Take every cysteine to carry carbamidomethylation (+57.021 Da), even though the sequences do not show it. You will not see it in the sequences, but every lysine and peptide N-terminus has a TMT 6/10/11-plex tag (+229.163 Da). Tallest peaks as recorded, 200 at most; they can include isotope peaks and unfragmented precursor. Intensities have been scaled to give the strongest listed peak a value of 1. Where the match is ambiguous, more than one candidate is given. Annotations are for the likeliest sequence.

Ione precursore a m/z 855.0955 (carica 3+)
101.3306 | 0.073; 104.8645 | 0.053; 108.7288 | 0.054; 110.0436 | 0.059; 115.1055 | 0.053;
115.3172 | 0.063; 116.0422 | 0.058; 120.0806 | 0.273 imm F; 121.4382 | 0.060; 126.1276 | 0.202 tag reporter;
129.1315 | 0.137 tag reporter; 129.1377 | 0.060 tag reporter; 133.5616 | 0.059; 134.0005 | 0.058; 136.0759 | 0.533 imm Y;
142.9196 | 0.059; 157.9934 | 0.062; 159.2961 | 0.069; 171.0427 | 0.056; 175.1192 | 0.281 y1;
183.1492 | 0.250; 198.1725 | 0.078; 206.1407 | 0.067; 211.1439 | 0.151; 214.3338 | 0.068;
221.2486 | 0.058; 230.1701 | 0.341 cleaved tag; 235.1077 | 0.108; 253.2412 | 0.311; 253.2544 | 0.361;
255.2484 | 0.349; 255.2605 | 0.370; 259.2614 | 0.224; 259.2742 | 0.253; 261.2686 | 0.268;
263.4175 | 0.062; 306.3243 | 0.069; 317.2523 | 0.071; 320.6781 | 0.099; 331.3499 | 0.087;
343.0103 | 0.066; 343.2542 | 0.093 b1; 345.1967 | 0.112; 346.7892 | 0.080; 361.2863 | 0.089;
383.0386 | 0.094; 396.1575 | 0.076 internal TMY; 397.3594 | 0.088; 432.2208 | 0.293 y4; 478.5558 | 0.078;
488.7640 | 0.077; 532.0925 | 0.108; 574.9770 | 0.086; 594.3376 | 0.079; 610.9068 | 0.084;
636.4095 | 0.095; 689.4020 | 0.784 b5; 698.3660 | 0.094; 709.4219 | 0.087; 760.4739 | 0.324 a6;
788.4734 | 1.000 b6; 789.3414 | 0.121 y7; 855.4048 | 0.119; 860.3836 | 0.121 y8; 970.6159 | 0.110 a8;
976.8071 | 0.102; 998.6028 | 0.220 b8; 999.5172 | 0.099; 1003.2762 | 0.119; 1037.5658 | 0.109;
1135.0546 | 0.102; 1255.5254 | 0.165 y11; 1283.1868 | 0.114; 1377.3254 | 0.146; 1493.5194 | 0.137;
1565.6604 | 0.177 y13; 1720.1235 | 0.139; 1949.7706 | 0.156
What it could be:
#1 LSTTGVPLYFTMYAQNDAGER	90%
Mass error: +0.8 ppm; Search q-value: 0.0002; Protein match: Apple domain-containing protein (MGAL_10B050885, A0A8B6C1N8); Protein's organism: Mytilus galloprovincialis; Residues the ladder does not order: S2-G5, P7-L8, Y9-F10, T11-Y13, Q15-D17, A18-E20

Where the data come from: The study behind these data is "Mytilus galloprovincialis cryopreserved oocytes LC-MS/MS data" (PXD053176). The sample analysed here came from Mytilus galloprovincialis. Conditions of this sample: material: oocytes; multiplexed conditions: seawater control, DMSO 1.5 M, ethylene glycol 1.5 M, each cryoprotectant with flash freezing or monitored slow freezing; fraction: 6. The sample was digested using trypsin. Data acquired on LTQ Orbitrap Elite.